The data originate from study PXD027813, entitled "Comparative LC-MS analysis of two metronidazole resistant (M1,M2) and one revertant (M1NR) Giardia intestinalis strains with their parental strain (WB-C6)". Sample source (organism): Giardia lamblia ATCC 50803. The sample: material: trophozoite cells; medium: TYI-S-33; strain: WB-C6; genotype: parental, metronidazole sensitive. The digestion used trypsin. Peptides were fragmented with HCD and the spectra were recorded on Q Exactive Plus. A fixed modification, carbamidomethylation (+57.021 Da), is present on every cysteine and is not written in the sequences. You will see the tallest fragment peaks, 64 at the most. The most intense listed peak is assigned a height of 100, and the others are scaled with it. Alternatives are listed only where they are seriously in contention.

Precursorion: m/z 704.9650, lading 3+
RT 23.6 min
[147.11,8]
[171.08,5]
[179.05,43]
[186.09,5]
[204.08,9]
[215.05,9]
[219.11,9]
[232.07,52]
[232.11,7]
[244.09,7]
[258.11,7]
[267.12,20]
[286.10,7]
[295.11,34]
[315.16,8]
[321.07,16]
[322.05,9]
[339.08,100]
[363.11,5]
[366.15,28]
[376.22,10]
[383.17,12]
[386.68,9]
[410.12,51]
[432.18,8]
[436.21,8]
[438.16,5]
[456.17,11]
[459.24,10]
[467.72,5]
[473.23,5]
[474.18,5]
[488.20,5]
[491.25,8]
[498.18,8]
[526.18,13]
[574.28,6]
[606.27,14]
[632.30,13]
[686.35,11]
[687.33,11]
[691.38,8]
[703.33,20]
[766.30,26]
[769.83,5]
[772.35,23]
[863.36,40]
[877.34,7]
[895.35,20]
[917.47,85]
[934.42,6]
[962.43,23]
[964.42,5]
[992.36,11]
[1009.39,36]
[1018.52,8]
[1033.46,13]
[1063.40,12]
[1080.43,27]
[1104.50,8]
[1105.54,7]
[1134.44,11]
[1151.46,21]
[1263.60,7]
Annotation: 147.11 is y1 | 376.22 is y3 | 491.25 is y4 | 606.27 is y5 | 766.30 is y6 | 895.35 is y7 | 1009.39 is y8 | 1080.43 is y9 | 1151.46 is y10 | 315.16 is b3 | 473.23 is b5 | 574.28 is b6 | 703.33 is b7 | 863.36 is b8 | 432.18 is b8++ | 962.43 is b9 | 1033.46 is b10 | 1104.50 is b11 | 877.34 is y7-H2O | 992.36 is y8-NH3 | 1063.40 is y9-NH3 | 1134.44 is y10-NH3 | 244.09 is int. ADG
Candidate: KADGTTECVAANECDDTQK
Estimated confidence: 99%
Competing matches: none
Calculated monoisotopic mass: 2111.8736 Da
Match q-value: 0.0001
Species: Giardia intestinalis
Precursor neutral mass: 2111.873 Da
Stretches of unproven order: K1-D3, G4-T5, T17-Q18